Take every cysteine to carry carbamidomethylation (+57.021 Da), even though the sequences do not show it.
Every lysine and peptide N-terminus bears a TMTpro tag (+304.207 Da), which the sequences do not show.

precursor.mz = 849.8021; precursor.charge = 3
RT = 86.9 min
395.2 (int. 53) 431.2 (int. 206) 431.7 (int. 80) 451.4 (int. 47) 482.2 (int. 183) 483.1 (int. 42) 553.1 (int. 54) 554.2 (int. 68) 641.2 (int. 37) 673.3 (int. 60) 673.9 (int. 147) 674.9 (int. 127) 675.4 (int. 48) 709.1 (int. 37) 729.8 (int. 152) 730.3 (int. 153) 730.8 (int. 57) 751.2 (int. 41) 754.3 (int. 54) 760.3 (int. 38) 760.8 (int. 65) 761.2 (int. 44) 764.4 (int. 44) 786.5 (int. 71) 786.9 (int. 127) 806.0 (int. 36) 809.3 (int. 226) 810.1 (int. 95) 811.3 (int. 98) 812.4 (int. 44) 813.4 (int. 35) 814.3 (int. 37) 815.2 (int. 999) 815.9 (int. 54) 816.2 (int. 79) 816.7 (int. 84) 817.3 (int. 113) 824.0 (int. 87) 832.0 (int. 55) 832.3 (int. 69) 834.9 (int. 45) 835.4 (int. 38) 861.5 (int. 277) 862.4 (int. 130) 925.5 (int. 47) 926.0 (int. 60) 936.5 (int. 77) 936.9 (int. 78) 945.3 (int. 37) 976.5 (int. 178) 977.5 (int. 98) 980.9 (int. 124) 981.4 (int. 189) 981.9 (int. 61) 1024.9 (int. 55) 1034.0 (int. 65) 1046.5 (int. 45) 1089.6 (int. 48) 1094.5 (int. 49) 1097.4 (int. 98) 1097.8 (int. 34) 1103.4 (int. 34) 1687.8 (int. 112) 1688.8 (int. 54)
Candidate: SQNEGLLGGAGGLLDPPSEK
Conf.: probable
Mods: only the fixed ones
Monoisotopic mass: 2546.3837 Da
Error: +0.3 ppm
Share of listed intensity explained: 24%
Bond coverage: 8 of 19
Protein match: DUF5667 domain-containing protein (KY5_4535c, A0A291QDM1)
Protein positions: 342-361
Precursor neutral mass: 2546.384 Da
Assignments: 451.4 = y1, 764.4 = y4, 861.5 = y5, 431.2 = y5²⁺, 976.5 = y6, 1089.6 = y7, 1046.5 = b7, 1103.4 = b8, 673.3 = b12²⁺, 730.3 = b13²⁺, 786.9 = b14²⁺, 834.9 = b15-H2O²⁺, 862.4 = y5 13C, 977.5 = y6 13C

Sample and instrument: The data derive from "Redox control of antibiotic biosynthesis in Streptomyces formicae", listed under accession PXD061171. Sample species: Streptomyces formicae. Experimental condition: material: whole-cell biomass; medium: SFM agar; time: 5 days growth. Enzymatic digestion was performed using trypsin. Acquisition details: instrument Orbitrap Eclipse, fragmentation CID. The fragment scans are low resolution (about ±0.5 m/z).